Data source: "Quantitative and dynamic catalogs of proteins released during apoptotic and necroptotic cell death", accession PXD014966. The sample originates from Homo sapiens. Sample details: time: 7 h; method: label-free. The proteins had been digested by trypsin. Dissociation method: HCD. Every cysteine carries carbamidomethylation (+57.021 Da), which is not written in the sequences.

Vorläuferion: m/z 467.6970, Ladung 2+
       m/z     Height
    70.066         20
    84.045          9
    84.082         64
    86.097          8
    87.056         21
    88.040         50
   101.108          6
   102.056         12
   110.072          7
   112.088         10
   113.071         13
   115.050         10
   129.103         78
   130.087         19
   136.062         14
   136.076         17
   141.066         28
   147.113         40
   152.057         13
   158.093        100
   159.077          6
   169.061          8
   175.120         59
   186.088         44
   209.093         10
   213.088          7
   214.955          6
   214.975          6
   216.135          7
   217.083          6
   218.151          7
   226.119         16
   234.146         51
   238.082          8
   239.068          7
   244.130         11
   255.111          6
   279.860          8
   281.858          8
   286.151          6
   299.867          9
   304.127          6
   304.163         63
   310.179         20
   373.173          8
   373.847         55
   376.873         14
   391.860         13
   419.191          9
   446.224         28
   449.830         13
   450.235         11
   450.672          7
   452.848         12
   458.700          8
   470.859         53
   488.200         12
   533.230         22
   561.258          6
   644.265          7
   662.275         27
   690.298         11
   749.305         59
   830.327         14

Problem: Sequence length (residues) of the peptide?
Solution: Residue count: 8.

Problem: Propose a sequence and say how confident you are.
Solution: NASENDER
Conf.: firm
Other possibilities: none close

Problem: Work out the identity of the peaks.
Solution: 175.120 = y1, 304.163 = y2, 419.191 = y3, 533.230 = y4, 662.275 = y5, 749.305 = y6, 186.088 = b2, 286.151 = y2-H2O, 644.265 = y5-H2O, 169.061 = b2-NH3, 255.111 = b3-H2O, 87.056 = a1, 158.093 = a2, 458.700 = precursor-H2O²⁺, 84.045 = immonium E-H2O, 88.040 = immonium D, 102.056 = immonium E, 112.088 = immonium R-NH3

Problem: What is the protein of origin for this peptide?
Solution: Activity-dependent neuroprotector homeobox protein (ADNP, Q9H2P0), residues 1049 to 1056.